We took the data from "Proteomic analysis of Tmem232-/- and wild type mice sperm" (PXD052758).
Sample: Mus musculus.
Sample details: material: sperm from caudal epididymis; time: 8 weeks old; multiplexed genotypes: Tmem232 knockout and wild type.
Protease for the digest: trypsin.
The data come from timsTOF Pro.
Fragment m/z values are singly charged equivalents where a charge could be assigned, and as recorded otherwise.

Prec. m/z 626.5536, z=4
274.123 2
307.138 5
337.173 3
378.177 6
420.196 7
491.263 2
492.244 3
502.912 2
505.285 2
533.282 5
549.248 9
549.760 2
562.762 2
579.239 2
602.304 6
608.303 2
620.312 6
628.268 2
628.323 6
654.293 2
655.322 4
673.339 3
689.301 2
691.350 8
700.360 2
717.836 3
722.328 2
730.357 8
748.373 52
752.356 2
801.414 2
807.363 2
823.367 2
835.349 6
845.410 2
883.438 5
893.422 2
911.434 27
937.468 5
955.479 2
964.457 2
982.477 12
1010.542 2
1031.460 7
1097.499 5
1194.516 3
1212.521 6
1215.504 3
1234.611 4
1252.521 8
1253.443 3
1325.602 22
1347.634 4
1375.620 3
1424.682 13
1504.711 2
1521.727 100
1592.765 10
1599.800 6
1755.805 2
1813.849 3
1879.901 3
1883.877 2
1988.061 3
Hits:
1. VHTALC(cam)LC(cam)RTPDPSDSGISTTSK | 60%
Measured neutral mass: 2502.185 Da
Fragment annotation:
b11++ 655.322
b13-H2O++ 752.356
y17++ 911.434
y10-H2O+ 964.457
y10+ 982.477
y14-NH3+ 1375.620
b12+ 1424.682
b13-NH3+ 1504.711
b13+ 1521.727